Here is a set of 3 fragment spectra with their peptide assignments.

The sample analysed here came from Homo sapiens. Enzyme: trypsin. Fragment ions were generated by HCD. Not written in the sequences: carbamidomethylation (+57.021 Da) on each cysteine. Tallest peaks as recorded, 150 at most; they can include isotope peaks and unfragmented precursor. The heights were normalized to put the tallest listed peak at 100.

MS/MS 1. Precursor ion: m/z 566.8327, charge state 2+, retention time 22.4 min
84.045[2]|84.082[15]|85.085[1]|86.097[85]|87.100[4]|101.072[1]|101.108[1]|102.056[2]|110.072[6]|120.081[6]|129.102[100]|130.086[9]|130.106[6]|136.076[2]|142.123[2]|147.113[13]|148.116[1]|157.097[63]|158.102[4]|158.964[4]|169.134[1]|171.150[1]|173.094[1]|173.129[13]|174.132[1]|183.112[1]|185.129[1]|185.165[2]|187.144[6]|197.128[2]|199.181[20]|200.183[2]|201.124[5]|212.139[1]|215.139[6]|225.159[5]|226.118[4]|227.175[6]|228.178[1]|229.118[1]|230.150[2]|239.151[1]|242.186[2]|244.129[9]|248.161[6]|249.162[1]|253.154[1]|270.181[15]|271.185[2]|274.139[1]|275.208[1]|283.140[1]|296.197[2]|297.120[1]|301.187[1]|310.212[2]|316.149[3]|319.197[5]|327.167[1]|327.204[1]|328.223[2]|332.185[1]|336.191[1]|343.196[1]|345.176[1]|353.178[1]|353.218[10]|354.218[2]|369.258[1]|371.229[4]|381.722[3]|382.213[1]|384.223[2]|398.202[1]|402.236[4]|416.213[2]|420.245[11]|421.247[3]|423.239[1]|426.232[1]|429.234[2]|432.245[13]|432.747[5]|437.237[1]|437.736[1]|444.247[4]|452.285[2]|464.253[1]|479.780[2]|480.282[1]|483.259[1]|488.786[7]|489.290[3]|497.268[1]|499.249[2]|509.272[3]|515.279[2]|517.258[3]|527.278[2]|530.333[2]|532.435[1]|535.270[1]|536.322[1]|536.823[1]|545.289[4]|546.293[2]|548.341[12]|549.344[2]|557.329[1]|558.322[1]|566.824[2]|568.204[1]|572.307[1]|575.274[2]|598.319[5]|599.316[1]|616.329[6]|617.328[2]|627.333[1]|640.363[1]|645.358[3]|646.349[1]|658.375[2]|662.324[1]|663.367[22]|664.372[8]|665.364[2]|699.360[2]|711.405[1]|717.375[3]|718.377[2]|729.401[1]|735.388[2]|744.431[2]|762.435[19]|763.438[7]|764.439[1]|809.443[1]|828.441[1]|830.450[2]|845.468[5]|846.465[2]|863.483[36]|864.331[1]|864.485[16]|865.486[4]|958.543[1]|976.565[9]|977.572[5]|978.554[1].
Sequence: [Carbamyl]-IITVDKTATK, 0.99
Calculated mass: 1131.6499 Da
Observed mass: 1131.651 Da
Peak annotations: 147.113 (y1), 248.161 (y2), 319.197 (y3), 420.245 (y4), 548.341 (y5), 663.367 (y6), 332.185 (y6++), 762.435 (y7), 381.722 (y7++), 863.483 (y8), 432.245 (y8++), 976.565 (y9), 488.786 (y9++), 157.097 (b1), 270.181 (b2), 371.229 (b3), 130.086 (y1-NH3), 230.150 (y2-H2O), 301.187 (y3-H2O), 402.236 (y4-H2O), 530.333 (y5-H2O), 645.358 (y6-H2O), 744.431 (y7-H2O), 845.468 (y8-H2O), 423.239 (y8-H2O++), 479.780 (y9-H2O++), 353.218 (b3-H2O), 452.285 (b4-H2O), 129.102 (a1), 242.186 (a2), 558.322 (parent-NH3++), 173.094 (internal TA), 173.129 (internal TV-CO), 183.112 (internal TV-H2O), 187.144 (internal IT-CO), 197.128 (internal IT-H2O), 201.124 (internal TV), 215.139 (internal IT), 244.129 (internal DK), 274.139 (internal TAT), 316.149 (internal TVD), 327.167 (internal DKT-H2O), 343.196 (internal VDK), 345.176 (internal DKT), 416.213 (internal DKTA), 429.234 (internal ITVD), 444.247 (internal TVDK), 84.082 (immonium K-NH3), 86.097 (immonium L/I), 101.108 (immonium K), 85.085 (immonium K-NH3 isotope), 87.100 (immonium L/I isotope), 130.106 (a1 isotope), 148.116 (y1 isotope), 158.102 (b1 isotope), 174.132 (internal TV-CO isotope), 249.162 (y2 isotope), 271.185 (b2 isotope), 354.218 (b3-H2O isotope), 421.247 (y4 isotope), 432.747 (y8++ isotope), 480.282 (y9-H2O++ isotope), 489.290 (y9++ isotope), 549.344 (y5 isotope), 664.372 (y6 isotope), 763.438 (y7 isotope), 764.439 (y7 2nd isotope), 846.465 (y8-H2O isotope), 864.485 (y8 isotope), 865.486 (y8 2nd isotope), 977.572 (y9 isotope)

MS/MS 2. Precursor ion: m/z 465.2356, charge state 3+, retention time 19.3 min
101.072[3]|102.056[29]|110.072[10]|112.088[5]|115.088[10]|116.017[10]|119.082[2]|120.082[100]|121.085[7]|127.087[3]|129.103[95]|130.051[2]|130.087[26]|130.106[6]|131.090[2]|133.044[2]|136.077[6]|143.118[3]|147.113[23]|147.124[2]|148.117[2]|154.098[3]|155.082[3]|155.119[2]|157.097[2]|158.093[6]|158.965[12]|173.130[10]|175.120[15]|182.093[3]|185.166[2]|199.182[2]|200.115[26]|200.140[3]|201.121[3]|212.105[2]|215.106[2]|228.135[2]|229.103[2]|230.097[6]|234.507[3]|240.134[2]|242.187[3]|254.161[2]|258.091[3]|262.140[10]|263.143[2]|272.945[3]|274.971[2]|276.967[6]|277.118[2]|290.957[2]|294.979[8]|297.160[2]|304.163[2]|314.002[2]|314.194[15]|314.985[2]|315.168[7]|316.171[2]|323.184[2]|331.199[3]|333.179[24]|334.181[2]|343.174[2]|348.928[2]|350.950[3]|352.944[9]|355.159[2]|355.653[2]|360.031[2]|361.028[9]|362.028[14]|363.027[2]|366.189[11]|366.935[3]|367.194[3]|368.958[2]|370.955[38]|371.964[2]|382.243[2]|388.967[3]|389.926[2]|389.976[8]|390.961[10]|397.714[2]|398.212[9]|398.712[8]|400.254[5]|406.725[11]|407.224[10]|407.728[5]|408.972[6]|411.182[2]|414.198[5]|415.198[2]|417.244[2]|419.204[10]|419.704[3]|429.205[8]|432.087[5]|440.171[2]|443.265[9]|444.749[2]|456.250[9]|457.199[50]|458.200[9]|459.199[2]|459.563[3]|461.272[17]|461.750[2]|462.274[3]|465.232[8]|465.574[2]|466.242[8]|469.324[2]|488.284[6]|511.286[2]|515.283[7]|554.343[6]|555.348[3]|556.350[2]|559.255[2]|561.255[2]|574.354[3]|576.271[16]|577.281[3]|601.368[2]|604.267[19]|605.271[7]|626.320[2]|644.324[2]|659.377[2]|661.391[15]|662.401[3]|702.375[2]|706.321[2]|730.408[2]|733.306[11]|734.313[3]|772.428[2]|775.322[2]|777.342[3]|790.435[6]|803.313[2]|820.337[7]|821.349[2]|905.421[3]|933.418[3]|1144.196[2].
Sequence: [Carbamyl]-RPCFESLKADK, 0.99
Calculated mass: 1392.6820 Da
Observed mass: 1392.685 Da
Peak annotations: 147.113 (y1), 262.140 (y2), 333.179 (y3), 461.272 (y4), 574.354 (y5), 661.391 (y6), 331.199 (y6++), 790.435 (y7), 200.115 (b1), 457.199 (b3), 229.103 (b3++), 604.267 (b4), 733.306 (b5), 820.337 (b6), 933.418 (b7), 129.103 (y1-H2O), 130.087 (y1-NH3), 315.168 (y3-H2O), 443.265 (y4-H2O), 772.428 (y7-H2O), 440.171 (b3-NH3), 803.313 (b6-NH3), 429.205 (a3), 576.271 (a4), 459.563 (parent-NH3+++), 200.140 (internal KA), 230.097 (internal PC-CO), 242.187 (internal LK), 258.091 (internal PC), 277.118 (internal FE), 400.254 (internal SLKA), 102.056 (immonium E), 112.088 (immonium R-NH3), 120.082 (immonium F), 133.044 (immonium C(cam)), 121.085 (immonium F isotope), 130.106 (y1-H2O isotope), 131.090 (y1-NH3 isotope), 148.117 (y1 isotope), 263.143 (y2 isotope), 316.171 (y3-H2O isotope), 334.181 (y3 isotope), 458.200 (b3 isotope), 459.199 (b3 2nd isotope), 462.274 (y4 isotope), 605.271 (b4 isotope), 734.313 (b5 isotope)

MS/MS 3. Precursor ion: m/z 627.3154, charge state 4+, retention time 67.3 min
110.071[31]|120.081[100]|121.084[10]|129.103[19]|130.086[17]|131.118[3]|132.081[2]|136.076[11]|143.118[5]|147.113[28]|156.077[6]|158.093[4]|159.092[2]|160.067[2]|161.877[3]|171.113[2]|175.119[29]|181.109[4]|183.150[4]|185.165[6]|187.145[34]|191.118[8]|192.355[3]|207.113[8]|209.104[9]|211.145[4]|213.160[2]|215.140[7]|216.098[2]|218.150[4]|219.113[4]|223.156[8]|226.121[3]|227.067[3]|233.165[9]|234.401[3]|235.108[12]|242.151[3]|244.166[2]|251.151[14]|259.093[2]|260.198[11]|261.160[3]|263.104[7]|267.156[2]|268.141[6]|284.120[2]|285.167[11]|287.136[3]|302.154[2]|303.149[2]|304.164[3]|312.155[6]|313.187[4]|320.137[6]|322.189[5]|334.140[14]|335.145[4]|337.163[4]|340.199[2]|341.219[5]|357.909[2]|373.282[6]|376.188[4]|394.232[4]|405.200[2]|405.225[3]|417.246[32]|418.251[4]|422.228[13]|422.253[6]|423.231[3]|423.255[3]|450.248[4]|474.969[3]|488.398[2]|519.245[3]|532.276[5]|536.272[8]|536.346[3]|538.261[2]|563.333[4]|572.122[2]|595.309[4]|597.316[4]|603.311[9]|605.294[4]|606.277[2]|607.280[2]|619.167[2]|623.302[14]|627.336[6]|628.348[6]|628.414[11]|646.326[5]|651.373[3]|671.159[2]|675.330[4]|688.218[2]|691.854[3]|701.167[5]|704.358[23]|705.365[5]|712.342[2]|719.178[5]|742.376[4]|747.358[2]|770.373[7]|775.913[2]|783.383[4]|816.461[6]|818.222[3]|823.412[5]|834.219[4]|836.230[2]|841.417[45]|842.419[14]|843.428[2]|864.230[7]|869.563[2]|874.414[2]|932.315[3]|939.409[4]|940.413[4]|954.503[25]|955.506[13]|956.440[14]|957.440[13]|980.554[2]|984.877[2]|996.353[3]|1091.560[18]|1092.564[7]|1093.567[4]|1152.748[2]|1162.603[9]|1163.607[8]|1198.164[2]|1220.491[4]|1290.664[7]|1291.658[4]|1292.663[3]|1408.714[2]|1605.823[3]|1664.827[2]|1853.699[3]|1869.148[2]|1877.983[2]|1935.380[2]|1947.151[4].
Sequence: QRHNSFADFLQAHLHTADLER, 0.95
Calculated mass: 2505.2262 Da
Observed mass: 2505.232 Da
Peak annotations: 175.119 (y1), 304.164 (y2), 417.246 (y3), 532.276 (y4), 603.311 (y5), 704.358 (y6), 954.503 (y8), 1091.560 (y9), 1162.603 (y10), 1290.664 (y11), 775.913 (y13++), 285.167 (b2), 422.228 (b3), 536.272 (b4), 623.302 (b5), 312.155 (b5++), 770.373 (b6), 841.417 (b7), 956.440 (b8), 158.093 (y1-NH3), 287.136 (y2-NH3), 267.156 (b2-H2O), 268.141 (b2-NH3), 405.200 (b3-NH3), 519.245 (b4-NH3), 605.294 (b5-H2O), 606.277 (b5-NH3), 303.149 (b5-H2O++), 939.409 (b8-NH3), 394.232 (a3), 595.309 (a5), 742.376 (a6), 181.109 (internal AH-CO), 191.118 (internal FA-CO), 207.113 (internal SF-CO), 209.104 (internal AH), 219.113 (internal FA), 223.156 (internal HL-CO), 233.165 (internal FL-CO), 235.108 (internal SF), 242.151 (internal LQ), 251.151 (internal HL), 261.160 (internal FL), 263.104 (internal DF), 313.187 (internal LQA), 322.189 (internal AHL), 334.140 (internal FAD), 337.163 (internal QAH), 376.188 (internal DFL), 450.248 (internal LQAH), 110.071 (immonium H), 120.081 (immonium F), 121.084 (immonium F isotope), 335.145 (internal FAD isotope), 418.251 (y3 isotope), 423.231 (b3 isotope), 705.365 (y6 isotope), 842.419 (b7 isotope), 843.428 (b7 2nd isotope), 940.413 (b8-NH3 isotope), 955.506 (y8 isotope), 957.440 (b8 isotope), 1092.564 (y9 isotope), 1093.567 (y9 2nd isotope), 1163.607 (y10 isotope), 1291.658 (y11 isotope), 1292.663 (y11 2nd isotope)